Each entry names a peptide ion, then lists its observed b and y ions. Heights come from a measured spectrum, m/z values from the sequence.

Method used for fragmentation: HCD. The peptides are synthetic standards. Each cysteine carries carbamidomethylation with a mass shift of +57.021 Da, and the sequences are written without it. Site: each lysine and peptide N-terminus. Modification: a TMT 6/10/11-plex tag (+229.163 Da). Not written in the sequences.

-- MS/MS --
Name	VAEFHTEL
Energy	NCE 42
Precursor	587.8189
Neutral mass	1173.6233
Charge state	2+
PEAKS
132.102; 20 "y_1+"
329.239; 160 "b_1+"
400.276; 180 "b_2+"
407.226; 100 "b_5++"
457.750; 70 "b_6++"
522.272; 30 "b_7++"
529.318; 999 "b_3+"
676.387; 629 "b_4+"
813.446; 10 "b_5+"

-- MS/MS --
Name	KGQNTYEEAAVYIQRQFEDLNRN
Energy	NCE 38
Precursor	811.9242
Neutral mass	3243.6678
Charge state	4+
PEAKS
289.162; 46 "y_2+"
294.218; 70 "b_1++"
322.728; 46 "b_2++"
386.758; 139 "b_3++"
403.205; 23 "y_3+"
443.779; 302 "b_4++"
494.303; 418 "b_5++"
516.289; 534 "y_4+"
575.835; 302 "b_6++"
587.428; 23 "b_1+"
631.316; 116 "y_5+"
640.356; 418 "b_7++"
704.877; 581 "b_8++"
737.404; 70 "b_15+++"
740.396; 604 "b_9++"
760.358; 46 "y_6+"
775.914; 999 "b_10++"
780.090; 70 "b_16+++"
798.400; 46 "y_12++"
825.449; 418 "b_11++"
829.113; 46 "b_17+++"
847.934; 46 "y_13++"
872.127; 70 "b_18+++"
883.453; 46 "y_14++"
906.980; 93 "b_12++"
910.469; 395 "b_19+++"
918.971; 116 "y_15++"
948.164; 23 "b_20+++"
983.492; 116 "y_16++"
986.178; 70 "b_21+++"
1035.485; 70 "y_8+"
1048.014; 93 "y_17++"
1129.545; 46 "y_18++"
1180.069; 46 "y_19++"

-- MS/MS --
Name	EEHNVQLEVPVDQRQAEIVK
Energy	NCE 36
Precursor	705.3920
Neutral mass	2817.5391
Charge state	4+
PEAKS
313.161; 230 "b_3++"
359.213; 30 "b_1+"
370.182; 899 "b_4++"
376.276; 130 "y_1+"
419.716; 420 "b_5++"
475.344; 80 "y_2+"
483.746; 519 "b_6++"
488.255; 110 "b_2+"
504.630; 20 "y_11+++"
536.837; 10 "y_7++"
540.288; 170 "b_7++"
588.428; 50 "y_3+"
600.867; 609 "y_8++"
604.809; 200 "b_8++"
625.314; 200 "b_3+"
654.343; 20 "b_9++"
658.380; 60 "y_9++"
707.914; 50 "y_10++"
717.471; 30 "y_4+"
739.357; 140 "b_4+"
756.441; 999 "y_11++"
788.508; 30 "y_5+"
805.975; 260 "y_12++"
838.426; 150 "b_5+"
870.496; 270 "y_13++"
916.567; 40 "y_6+"
927.038; 270 "y_14++"
966.484; 50 "b_6+"
991.068; 150 "y_15++"
1040.602; 30 "y_16++"
1079.568; 20 "b_7+"
1200.726; 10 "y_8+"
1208.611; 40 "b_8+"
1307.679; 20 "b_9+"
1511.874; 30 "y_11+"

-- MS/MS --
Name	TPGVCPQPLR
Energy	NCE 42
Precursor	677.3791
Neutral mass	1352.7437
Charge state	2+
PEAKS
175.119; 999 "y_1+"
331.218; 949 "b_1+"
385.256; 280 "y_3+"
485.292; 220 "b_3+"
512.274; 20 "y_9++"
584.361; 380 "b_4+"
610.367; 280 "y_5+"
744.391; 280 "b_5+"
770.398; 90 "y_6+"
869.466; 40 "y_7+"
926.488; 110 "y_8+"
969.503; 60 "b_7+"
1023.540; 569 "y_9+"